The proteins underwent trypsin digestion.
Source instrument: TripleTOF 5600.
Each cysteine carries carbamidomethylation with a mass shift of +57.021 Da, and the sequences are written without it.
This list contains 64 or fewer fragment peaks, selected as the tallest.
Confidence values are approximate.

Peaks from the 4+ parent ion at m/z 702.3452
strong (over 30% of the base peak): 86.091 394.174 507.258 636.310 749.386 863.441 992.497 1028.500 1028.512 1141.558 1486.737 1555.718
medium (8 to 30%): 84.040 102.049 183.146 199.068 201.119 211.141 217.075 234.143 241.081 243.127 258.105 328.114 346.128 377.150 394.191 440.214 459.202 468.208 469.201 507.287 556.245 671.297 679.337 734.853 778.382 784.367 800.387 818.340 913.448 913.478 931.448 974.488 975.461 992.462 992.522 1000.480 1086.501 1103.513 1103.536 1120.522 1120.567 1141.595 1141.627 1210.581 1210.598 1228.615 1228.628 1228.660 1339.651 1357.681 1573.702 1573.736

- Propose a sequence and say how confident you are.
  PLFSSHMIDLSEESLQENIEICSK - very strong

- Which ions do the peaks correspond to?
  y5+ 636.310 | y7+ 863.441 | y3+ 394.174 | y4+ 507.258 | b14-H2O+ 1555.718 | b10+ 1141.558 | b9+ 1028.500 | y6+ 749.386 | b14+ 1573.736 | y8+ 992.462 | b11-H2O+ 1210.598 | b8+ 913.448 | a2+ 183.146 | b7+ 800.387 | b12++ 679.337 | y2+ 234.143 | y8-NH3+ 975.461 | b12-H2O+ 1339.651 | b2+ 211.141 | y9-NH3+ 1103.513 | b11+ 1228.615 | y9+ 1120.522 | b13-H2O++ 734.853 | FSSH internal 459.202 | y3-NH3+ 377.150

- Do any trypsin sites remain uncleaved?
  It has none.

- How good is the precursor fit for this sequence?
  The calculated m/z is 702.3373, so the error is +11.2 ppm.

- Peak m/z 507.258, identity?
  The annotation at m/z 507.258 is y4+, which stands for the last 4 residues (ICSK), charge 1+.